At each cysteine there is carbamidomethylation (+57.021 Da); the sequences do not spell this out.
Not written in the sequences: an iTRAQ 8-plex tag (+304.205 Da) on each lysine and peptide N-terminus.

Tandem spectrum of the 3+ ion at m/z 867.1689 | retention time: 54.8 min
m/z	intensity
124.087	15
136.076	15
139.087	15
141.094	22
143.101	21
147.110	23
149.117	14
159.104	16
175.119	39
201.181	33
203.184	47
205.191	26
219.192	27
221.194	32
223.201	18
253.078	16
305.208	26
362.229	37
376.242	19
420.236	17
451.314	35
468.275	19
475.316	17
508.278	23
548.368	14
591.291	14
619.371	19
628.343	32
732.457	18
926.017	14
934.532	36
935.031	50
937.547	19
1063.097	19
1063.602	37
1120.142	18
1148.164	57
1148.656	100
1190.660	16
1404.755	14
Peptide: GLGSLPPLRPQQNPVLPVAGER (confidence 90%)
Mods: only the fixed ones
Elemental formula: C109[13C]7H195N34[15N]O32
Calculated monoisotopic mass: 2598.4913 Da
Explained intensity: 43%
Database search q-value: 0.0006
Species: Sus scrofa
Precursor neutral mass: 2598.485 Da
Order not shown by the fragments: G3-S4, P6-R9, P10-N13, P14-L16, P17-G20
Marked peaks: 175.119 y1+, 628.343 y6+, 937.547 y9+, 1404.755 y13+, 934.532 y17++, 1063.097 y20++, 362.229 b1+, 475.316 b2+, 619.371 b4+, 732.457 b5+, 1148.656 b20++, 926.017 y17-NH3++, 935.031 y17++ 13C, 1063.602 y20++ 13C

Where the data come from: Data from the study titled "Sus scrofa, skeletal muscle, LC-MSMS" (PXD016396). This sample is of Sus scrofa domesticus origin. The sample: run type: fraction series; strain: Duroc x Landrace x Large White crossbred; material: longissimus dorsi skeletal muscle; multiplexed diets: control (1.31% lysine), lysine deficiency (0.83% lysine), lysine rescue, pooled reference; fraction: 14. Proteins were digested with trypsin. Instrument: Orbitrap Fusion, HCD.